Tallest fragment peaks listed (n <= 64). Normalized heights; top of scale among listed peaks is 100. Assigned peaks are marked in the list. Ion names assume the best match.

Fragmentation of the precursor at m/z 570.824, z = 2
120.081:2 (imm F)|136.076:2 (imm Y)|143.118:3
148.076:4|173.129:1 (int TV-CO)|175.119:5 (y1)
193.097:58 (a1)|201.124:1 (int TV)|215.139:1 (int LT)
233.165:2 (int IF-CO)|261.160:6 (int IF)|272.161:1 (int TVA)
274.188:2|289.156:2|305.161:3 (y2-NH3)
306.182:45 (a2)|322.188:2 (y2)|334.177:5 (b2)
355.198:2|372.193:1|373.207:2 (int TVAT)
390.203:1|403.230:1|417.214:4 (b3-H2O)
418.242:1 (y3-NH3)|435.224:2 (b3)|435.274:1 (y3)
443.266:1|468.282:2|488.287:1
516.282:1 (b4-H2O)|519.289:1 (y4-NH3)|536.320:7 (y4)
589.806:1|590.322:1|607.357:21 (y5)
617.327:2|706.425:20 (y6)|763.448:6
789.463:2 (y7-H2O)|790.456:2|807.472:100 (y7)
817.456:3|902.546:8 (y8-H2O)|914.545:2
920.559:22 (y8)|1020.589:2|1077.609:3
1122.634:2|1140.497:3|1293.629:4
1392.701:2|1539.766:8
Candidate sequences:
1) (cam)-YLTVATIFR: high, 85%
Theoretical neutral mass: 1139.6339 Da
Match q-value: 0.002
Neutral mass: 1139.633 Da
Order not fixed by the main ion series: none

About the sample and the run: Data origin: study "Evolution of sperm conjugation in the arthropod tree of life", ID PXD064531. Sample details: organism: Cuerna striata; material: spermatostyles (pooled from several males); extract: SDS-PAGE gel slice, in-gel tryptic digest; fraction: gel slice 4. Peptides were generated by digestion with trypsin. Spectra from Orbitrap Fusion Lumos.